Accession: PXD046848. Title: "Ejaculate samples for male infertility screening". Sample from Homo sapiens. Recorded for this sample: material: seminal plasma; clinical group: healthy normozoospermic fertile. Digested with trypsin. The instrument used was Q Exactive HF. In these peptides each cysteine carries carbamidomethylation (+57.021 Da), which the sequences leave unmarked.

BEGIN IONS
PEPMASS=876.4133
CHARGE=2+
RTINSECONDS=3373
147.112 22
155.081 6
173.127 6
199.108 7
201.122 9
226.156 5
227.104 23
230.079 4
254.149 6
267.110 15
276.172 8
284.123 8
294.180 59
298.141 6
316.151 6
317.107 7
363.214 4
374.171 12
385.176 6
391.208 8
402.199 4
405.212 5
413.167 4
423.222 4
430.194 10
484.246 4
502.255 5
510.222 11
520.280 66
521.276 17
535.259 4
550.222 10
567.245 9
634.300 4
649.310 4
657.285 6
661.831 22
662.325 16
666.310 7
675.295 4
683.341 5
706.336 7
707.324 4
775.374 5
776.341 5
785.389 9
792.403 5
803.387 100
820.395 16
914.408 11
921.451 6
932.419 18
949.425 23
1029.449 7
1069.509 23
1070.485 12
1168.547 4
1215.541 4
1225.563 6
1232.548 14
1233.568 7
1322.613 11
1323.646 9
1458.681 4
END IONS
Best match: LSDNPGVHEPGEPEFK - good, 85%; else ISDNPGVHEPGEPEFK - speculative, 10%
Modified residues: none
Calculated mass: 1750.8162 Da
Mass error: -2.4 ppm
Explained intensity: 79%
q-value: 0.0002
Measured neutral mass: 1750.812 Da
Residues the ladder does not order: L1-S2
Assigned peaks (best match): [(147.112, "y1"), (155.081, "PG internal"), (173.127, "a2"), (199.108, "EP-CO internal"), (201.122, "b2"), (227.104, "EP internal"), (254.149, "PGV internal"), (284.123, "EPG internal"), (294.180, "y2"), (298.141, "b3-H2O"), (316.151, "b3"), (317.107, "SDN internal"), (374.171, "PEF internal"), (391.208, "PGVH internal"), (402.199, "a4"), (405.212, "y3-H2O"), (413.167, "b4-NH3"), (423.222, "y3"), (430.194, "b4"), (510.222, "b5-NH3"), (520.280, "y4"), (535.259, "y9++"), (567.245, "b6-NH3"), (649.310, "y5"), (657.285, "PGEPEF internal"), (661.831, "y12++"), (666.310, "b7-NH3"), (683.341, "b7"), (706.336, "y6"), (785.389, "y7-H2O"), (803.387, "y7"), (820.395, "b8"), (914.408, "y8-H2O"), (932.419, "y8"), (949.425, "b9"), (1029.449, "b10-NH3"), (1069.509, "y9"), (1168.547, "y10"), (1215.541, "b12-NH3"), (1225.563, "y11"), (1232.548, "b12"), (1322.613, "y12")]